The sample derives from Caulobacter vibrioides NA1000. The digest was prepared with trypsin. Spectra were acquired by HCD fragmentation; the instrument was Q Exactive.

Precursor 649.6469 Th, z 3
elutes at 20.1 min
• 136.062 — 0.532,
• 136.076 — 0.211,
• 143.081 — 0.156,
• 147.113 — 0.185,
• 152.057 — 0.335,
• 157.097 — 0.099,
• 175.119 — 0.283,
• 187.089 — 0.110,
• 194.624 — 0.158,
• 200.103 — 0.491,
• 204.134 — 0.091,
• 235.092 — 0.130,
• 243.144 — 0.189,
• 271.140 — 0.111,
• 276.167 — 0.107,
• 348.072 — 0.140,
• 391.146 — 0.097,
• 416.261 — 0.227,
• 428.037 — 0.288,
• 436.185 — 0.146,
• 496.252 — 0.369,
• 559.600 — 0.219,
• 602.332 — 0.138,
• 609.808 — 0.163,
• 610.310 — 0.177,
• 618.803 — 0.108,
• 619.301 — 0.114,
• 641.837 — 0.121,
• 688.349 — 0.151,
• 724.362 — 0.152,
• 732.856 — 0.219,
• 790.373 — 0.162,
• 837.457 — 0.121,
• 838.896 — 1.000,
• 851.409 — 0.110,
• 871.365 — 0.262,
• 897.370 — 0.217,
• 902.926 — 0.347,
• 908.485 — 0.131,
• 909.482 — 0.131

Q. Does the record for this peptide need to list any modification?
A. Modifications to report: none.

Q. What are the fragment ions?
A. y1 +R at 175.119 | y4 +ALG at 416.261 | y11^2 at 618.803 | y13^2 +EV at 732.856 | y14^2 +D at 790.373 | y15^2 +P at 838.896 | y17^2 +GA at 902.926 | b2 +AA at 143.081 | b3 +G at 200.103 | b4 +A at 271.140 | a4 at 243.144 | internal VG at 157.097 | Imm-Y at 136.076 | y11^2 M+1 at 619.301

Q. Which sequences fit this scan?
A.
  AAGAPDEVGEERYADALGR | confident, 99%

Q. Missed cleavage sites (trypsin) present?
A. Number missed: 1, directly after R12.

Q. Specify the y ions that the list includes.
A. y1, y4, y11, y13, y14, y15 and y17.

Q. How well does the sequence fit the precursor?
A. The calculated m/z comes out at 649.6449, for an error of +3.0 ppm.